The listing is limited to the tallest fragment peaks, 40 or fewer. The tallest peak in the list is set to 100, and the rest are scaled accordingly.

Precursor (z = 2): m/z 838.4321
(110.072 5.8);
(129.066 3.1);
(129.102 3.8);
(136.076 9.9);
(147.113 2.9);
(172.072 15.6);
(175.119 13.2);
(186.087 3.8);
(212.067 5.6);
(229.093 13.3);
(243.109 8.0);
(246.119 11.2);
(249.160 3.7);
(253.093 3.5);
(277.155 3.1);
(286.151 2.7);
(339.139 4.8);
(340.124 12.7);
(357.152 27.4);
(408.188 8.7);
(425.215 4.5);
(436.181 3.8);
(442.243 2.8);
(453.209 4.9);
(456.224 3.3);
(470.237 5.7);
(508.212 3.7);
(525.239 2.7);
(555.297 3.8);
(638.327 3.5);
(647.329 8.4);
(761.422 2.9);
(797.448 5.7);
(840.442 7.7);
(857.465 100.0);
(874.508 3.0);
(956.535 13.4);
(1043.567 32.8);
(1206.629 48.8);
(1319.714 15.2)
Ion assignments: [(175.119, "y1 +R"), (647.329, "y6"), (857.465, "y8 +PI"), (956.535, "y9 +V"), (1043.567, "y10 +S"), (1206.629, "y11 +Y"), (1319.714, "y12 +I"), (172.072, "b2 +NG"), (229.093, "b3 +G"), (357.152, "b4 +Q"), (470.237, "b5 +I"), (286.151, "y2-NH3"), (840.442, "y8-NH3"), (212.067, "b3-NH3"), (339.139, "b4-H2O"), (340.124, "b4-NH3"), (453.209, "b5-NH3"), (442.243, "a5"), (186.087, "int GQ"), (243.109, "int GGQ"), (249.160, "int IY-CO"), (277.155, "int IY"), (456.224, "int PIGGM"), (555.297, "int PIGGMV"), (136.076, "Y immonium")]
What it could be: {"NGGQIYSVPIGGMVQR": "secure, 99%"}
PTMs: none
Chemical formula: C72H118N22O22S
Calculated mass: 1674.8512 Da
Precursor error: -0.9 ppm
Explained intensity: 84%
Bonds covered: 9 of 15
Organism: Spodoptera frugiperda
Residues the ladder does not order: N1-G2, P9-I10, G11-Q15

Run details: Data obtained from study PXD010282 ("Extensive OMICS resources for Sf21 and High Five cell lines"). Species in the dataset: Spodoptera frugiperda and Trichoplusia ni. The sample: strain: Sf21; material: cells; extract: tryptic peptides, high pH reversed-phase prefractionated; method: MaxQuant Andromeda peak list, HCD FTMS. The peptides come from proteins digested with trypsin. Note that fragments of known charge are reported as if singly charged.